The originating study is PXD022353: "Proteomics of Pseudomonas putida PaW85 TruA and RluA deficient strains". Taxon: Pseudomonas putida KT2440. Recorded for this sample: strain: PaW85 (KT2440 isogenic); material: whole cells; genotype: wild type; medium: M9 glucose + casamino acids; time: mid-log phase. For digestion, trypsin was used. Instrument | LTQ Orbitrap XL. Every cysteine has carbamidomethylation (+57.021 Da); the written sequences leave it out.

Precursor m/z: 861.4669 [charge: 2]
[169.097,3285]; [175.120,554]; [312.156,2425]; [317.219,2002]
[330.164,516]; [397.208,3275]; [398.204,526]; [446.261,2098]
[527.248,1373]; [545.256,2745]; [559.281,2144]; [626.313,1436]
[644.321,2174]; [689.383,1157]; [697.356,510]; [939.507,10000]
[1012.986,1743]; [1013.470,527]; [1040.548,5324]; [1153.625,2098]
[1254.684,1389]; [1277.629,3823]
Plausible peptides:
1. PALDATLTPWPELAAR (probable)
Elemental formula: C79H124N20O23 | Theoretical neutral mass: 1720.9148 Da | Error: +2.6 ppm | Explained intensity: 51% | Protein's organism: Pseudomonas putida | Neutral mass: 1720.919 Da
Explained peaks:
y8: 939.507
y9: 1040.548
b2: 169.097
b4: 397.208
y10: 1153.625
y11: 1254.684
y1: 175.120